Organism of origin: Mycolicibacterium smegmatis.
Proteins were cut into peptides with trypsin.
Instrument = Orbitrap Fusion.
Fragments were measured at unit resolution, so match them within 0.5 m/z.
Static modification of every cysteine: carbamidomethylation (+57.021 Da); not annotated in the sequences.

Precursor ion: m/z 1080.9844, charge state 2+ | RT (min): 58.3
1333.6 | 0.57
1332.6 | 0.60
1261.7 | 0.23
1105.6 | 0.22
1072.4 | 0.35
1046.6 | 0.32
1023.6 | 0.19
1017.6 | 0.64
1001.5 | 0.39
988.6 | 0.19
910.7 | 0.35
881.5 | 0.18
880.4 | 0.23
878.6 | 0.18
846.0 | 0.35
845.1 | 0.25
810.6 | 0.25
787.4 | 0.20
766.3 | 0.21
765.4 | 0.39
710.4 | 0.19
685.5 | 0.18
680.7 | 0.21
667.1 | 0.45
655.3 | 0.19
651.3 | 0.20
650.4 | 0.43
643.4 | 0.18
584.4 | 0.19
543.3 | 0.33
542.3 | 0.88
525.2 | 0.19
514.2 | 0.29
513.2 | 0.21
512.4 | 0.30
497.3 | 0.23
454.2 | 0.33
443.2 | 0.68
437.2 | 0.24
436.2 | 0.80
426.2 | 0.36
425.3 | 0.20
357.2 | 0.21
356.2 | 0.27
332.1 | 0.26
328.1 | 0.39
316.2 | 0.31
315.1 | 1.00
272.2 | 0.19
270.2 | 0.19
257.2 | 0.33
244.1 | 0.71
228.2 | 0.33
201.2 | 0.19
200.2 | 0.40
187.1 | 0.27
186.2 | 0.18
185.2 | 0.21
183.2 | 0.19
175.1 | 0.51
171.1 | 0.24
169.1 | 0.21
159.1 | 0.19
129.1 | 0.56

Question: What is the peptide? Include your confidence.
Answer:
1. DAGAQVISSPMSHDDVDNFR (confident, 99%)

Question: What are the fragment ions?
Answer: 315.1 -> b4, 542.3 -> b6, 436.2 -> y3, 244.1 -> b3, 443.2 -> b5, 1017.6 -> y8, 1332.6 -> y11, 1333.6 -> y11 13C, 175.1 -> y1, 667.1 -> y11 2+, 650.4 -> y5, 765.4 -> y6, 426.2 -> b5-NH3, 543.3 -> b6 13C, 514.2 -> a6, 187.1 -> b2, 810.6 -> y14 2+, 437.2 -> y3 13C, 880.4 -> y7, 766.3 -> y6 13C, 169.1 -> b2-H2O, 651.3 -> y5 13C, 425.3 -> b5-H2O, 525.2 -> b6-NH3, 159.1 -> a2, 655.3 -> b7, 710.4 -> y12 2+, 1023.6 -> y19 2+

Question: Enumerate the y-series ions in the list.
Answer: y1, y3, y5, y6, y7, y8, y11, y12, y14 and y19.

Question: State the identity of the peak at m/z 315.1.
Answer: The signal at m/z 315.1 corresponds to b4, namely the first 4 residues (DAGA), charge 1+.